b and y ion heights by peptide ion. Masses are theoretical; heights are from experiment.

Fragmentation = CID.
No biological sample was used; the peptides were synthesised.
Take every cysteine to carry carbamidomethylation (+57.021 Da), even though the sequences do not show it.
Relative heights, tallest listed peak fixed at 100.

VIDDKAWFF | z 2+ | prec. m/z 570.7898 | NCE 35
* 166.086 / 6 = y1
* 213.160 / 15 = b2
* 313.155 / 26 = y2
* 328.187 / 3 = b3
* 414.716 / 2 = b7++
* 443.214 / 4 = b4
* 464.714 / 2 = y7++
* 488.250 / 26 = b8++
* 499.234 / 7 = y3
* 521.256 / 5 = y8++
* 642.346 / 6 = b6
* 698.366 / 3 = y5
* 813.393 / 6 = y6
* 828.425 / 37 = b7
* 928.420 / 100 = y7
* 975.493 / 54 = b8
* 1041.504 / 3 = y8

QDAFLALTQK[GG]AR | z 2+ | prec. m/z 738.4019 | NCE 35
* 244.093 / 3 = b2
* 246.156 / 8 = y2
* 315.130 / 9 = b3
* 415.746 / 3 = y6++
* 462.198 / 7 = b4
* 488.294 / 31 = y3
* 507.806 / 6 = y8++
* 575.282 / 9 = b5
* 581.341 / 5 = y9++
* 616.353 / 51 = y4
* 646.320 / 11 = b6
* 674.373 / 4 = y11++
* 717.400 / 94 = y5
* 759.404 / 7 = b7
* 830.484 / 89 = y6
* 860.451 / 6 = b8
* 901.521 / 100 = y7
* 988.510 / 6 = b9
* 1014.605 / 36 = y8
* 1161.674 / 11 = y9
* 1230.648 / 5 = b10
* 1232.711 / 5 = y10
* 1301.685 / 8 = b11

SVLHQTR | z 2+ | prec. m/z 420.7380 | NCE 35
* 175.119 / 2 = y1
* 187.108 / 18 = b2
* 271.146 / 27 = y4++
* 276.167 / 9 = y2
* 300.192 / 4 = b3
* 327.688 / 100 = y5++
* 377.222 / 6 = y6++
* 404.225 / 31 = y3
* 437.251 / 8 = b4
* 541.284 / 50 = y4
* 565.309 / 4 = b5
* 654.368 / 41 = y5
* 666.357 / 2 = b6

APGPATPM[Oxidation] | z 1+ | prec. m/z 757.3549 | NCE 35
* 263.106 / 40 = y2
* 323.171 / 30 = b4
* 364.154 / 8 = y3
* 394.208 / 9 = b5
* 495.256 / 100 = b6
* 532.244 / 19 = y5
* 589.265 / 57 = y6
* 592.309 / 3 = b7
* 686.318 / 11 = y7

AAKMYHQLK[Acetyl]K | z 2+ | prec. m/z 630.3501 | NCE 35
* 271.176 / 8 = b3
* 317.218 / 23 = y2
* 402.217 / 34 = b4
* 430.302 / 22 = y3
* 472.245 / 4 = b8++
* 495.266 / 9 = y7++
* 557.297 / 67 = b9++
* 558.361 / 32 = y4
* 559.313 / 100 = y8++
* 565.280 / 30 = b5
* 594.832 / 18 = y9++
* 695.420 / 57 = y5
* 702.339 / 36 = b6
* 830.398 / 18 = b7
* 858.483 / 85 = y6
* 943.482 / 31 = b8
* 989.524 / 77 = y7
* 1113.587 / 41 = b9
* 1117.619 / 6 = y8

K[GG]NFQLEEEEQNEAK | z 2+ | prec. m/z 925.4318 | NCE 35
* 347.193 / 5 = y3
* 357.188 / 14 = b2
* 461.235 / 18 = y4
* 488.715 / 2 = y8++
* 502.246 / 1 = b7++
* 504.257 / 21 = b3
* 553.236 / 2 = y9++
* 589.294 / 20 = y5
* 631.288 / 3 = b9++
* 632.315 / 22 = b4
* 718.337 / 43 = y6
* 745.399 / 42 = b5
* 747.341 / 3 = y12++
* 752.339 / 1 = b11++
* 804.363 / 2 = y13++
* 816.860 / 4 = b12++
* 847.379 / 52 = y7
* 852.379 / 8 = b13++
* 874.442 / 37 = b6
* 976.422 / 69 = y8
* 1003.484 / 21 = b7
* 1105.464 / 100 = y9
* 1132.527 / 20 = b8
* 1218.548 / 90 = y10
* 1261.570 / 19 = b9
* 1346.607 / 34 = y11
* 1389.628 / 13 = b10
* 1493.675 / 62 = y12
* 1503.671 / 6 = b11
* 1607.718 / 8 = y13
* 1632.714 / 15 = b12
* 1703.751 / 6 = b13

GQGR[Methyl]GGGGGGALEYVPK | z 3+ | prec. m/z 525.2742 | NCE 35
* 186.087 / 7 = b2
* 243.109 / 5 = b3
* 244.166 / 56 = y2
* 321.159 / 5 = b8++
* 343.234 / 14 = y3
* 349.670 / 8 = b9++
* 374.716 / 42 = y6++
* 378.181 / 11 = b10++
* 410.234 / 9 = y7++
* 413.226 / 81 = b4
* 438.745 / 6 = y8++
* 467.256 / 5 = y9++
* 470.247 / 69 = b5
* 495.766 / 3 = y10++
* 506.297 / 44 = y4
* 534.763 / 11 = b13++
* 552.788 / 1 = y12++
* 581.299 / 2 = y13++
* 584.290 / 7 = b7
* 616.294 / 37 = b14++
* 635.340 / 95 = y5
* 641.311 / 16 = b8
* 665.829 / 63 = b15++
* 666.357 / 38 = y14++
* 694.868 / 54 = y15++
* 698.333 / 10 = b9
* 714.355 / 7 = b16++
* 748.424 / 100 = y6
* 755.354 / 11 = b10
* 819.461 / 13 = y7
* 826.391 / 28 = b11
* 876.483 / 10 = y8
* 933.504 / 3 = y9
* 939.476 / 1 = b12

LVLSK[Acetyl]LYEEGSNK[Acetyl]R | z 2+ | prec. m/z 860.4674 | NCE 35
* 326.244 / 4 = b3
* 345.224 / 18 = y2
* 413.276 / 2 = b4
* 430.268 / 1 = b7++
* 459.267 / 30 = y3
* 546.299 / 37 = y4
* 559.311 / 2 = b9++
* 583.381 / 18 = b5
* 603.321 / 100 = y5
* 654.333 / 6 = y10++
* 688.359 / 2 = b12++
* 696.465 / 32 = b6
* 697.849 / 22 = y11++
* 732.363 / 75 = y6
* 754.391 / 43 = y12++
* 773.412 / 2 = b13++
* 803.925 / 2 = y13++
* 988.571 / 41 = b8
* 1024.469 / 97 = y8
* 1117.614 / 46 = b9
* 1137.553 / 61 = y9
* 1174.635 / 25 = b10
* 1261.667 / 16 = b11
* 1307.659 / 13 = y10
* 1375.710 / 12 = b12
* 1394.691 / 15 = y11
* 1507.775 / 4 = y12
* 1545.816 / 20 = b13

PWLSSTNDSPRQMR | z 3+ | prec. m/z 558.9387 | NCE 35
* 284.139 / 22 = b2
* 344.190 / 2 = y5++
* 387.706 / 12 = y6++
* 397.223 / 6 = b3
* 434.218 / 1 = y3
* 445.219 / 2 = y7++
* 484.255 / 3 = b4
* 502.241 / 3 = y8++
* 552.764 / 12 = y9++
* 571.287 / 1 = b5
* 596.280 / 8 = y10++
* 639.796 / 29 = y11++
* 672.335 / 2 = b6
* 685.328 / 2 = b12++
* 687.372 / 5 = y5
* 696.338 / 100 = y12++
* 774.404 / 4 = y6
* 789.378 / 24 = y13++
* 889.431 / 2 = y7
* 901.405 / 2 = b8

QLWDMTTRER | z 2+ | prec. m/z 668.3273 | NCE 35
* 397.203 / 83 = y6++
* 543.256 / 33 = b4
* 547.756 / 17 = y8++
* 561.310 / 33 = y4
* 604.298 / 17 = y9++
* 793.398 / 100 = y6
* 1161.536 / 50 = b9

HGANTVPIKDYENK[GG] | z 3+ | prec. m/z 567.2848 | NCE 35
* 195.088 / 4 = b2
* 241.111 / 10 = b5++
* 261.156 / 34 = y1
* 266.125 / 4 = b3
* 290.646 / 17 = b6++
* 339.172 / 8 = b7++
* 375.199 / 23 = y2
* 380.168 / 9 = b4
* 455.717 / 4 = y6++
* 481.215 / 100 = b5
* 504.241 / 9 = y3
* 512.259 / 2 = y7++
* 517.275 / 33 = b10++
* 560.785 / 59 = y8++
* 580.284 / 82 = b6
* 598.807 / 7 = b11++
* 610.320 / 4 = y9++
* 663.328 / 23 = b12++
* 667.305 / 11 = y4
* 677.337 / 2 = b7
* 717.865 / 3 = y11++
* 720.349 / 44 = b13++
* 753.383 / 3 = y12++
* 782.332 / 22 = y5
* 790.421 / 16 = b8
* 910.427 / 9 = y6
* 918.516 / 1 = b9
* 1023.511 / 2 = y7
* 1120.563 / 73 = y8

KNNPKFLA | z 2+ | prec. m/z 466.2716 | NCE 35
* 203.139 / 16 = y2
* 227.624 / 2 = b4++
* 243.145 / 6 = b2
* 288.181 / 2 = y5++
* 291.672 / 8 = b5++
* 350.207 / 8 = y3
* 357.188 / 20 = b3
* 365.206 / 7 = b6++
* 421.748 / 100 = b7++
* 454.241 / 4 = b4
* 478.302 / 3 = y4
* 575.355 / 29 = y5
* 582.336 / 46 = b5
* 689.398 / 17 = y6
* 729.404 / 18 = b6
* 803.441 / 55 = y7
* 842.488 / 2 = b7

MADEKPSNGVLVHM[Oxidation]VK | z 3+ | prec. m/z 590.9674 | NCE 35
* 203.085 / 6 = b2
* 265.641 / 3 = y4++
* 315.176 / 8 = y5++
* 318.112 / 8 = b3
* 371.718 / 23 = y6++
* 393.217 / 10 = y3
* 421.252 / 4 = y7++
* 437.192 / 1 = b8++
* 447.154 / 11 = b4
* 449.763 / 2 = y8++
* 465.703 / 13 = b9++
* 506.784 / 10 = y9++
* 515.237 / 14 = b10++
* 530.276 / 49 = y4
* 550.300 / 2 = y10++
* 571.779 / 11 = b11++
* 575.249 / 16 = b5
* 598.826 / 12 = y11++
* 621.313 / 2 = b12++
* 629.344 / 47 = y5
* 662.874 / 21 = y12++
* 689.843 / 7 = b13++
* 727.395 / 28 = y13++
* 742.428 / 78 = y6
* 763.361 / 6 = b14++
* 784.909 / 100 = y14++
* 812.895 / 9 = b15++
* 820.427 / 68 = y15++
* 841.496 / 3 = y7
* 873.377 / 3 = b8
* 898.518 / 5 = y8
* 930.399 / 20 = b9
* 1012.561 / 5 = y9
* 1029.467 / 19 = b10
* 1142.551 / 6 = b11
* 1196.646 / 4 = y11
* 1241.620 / 2 = b12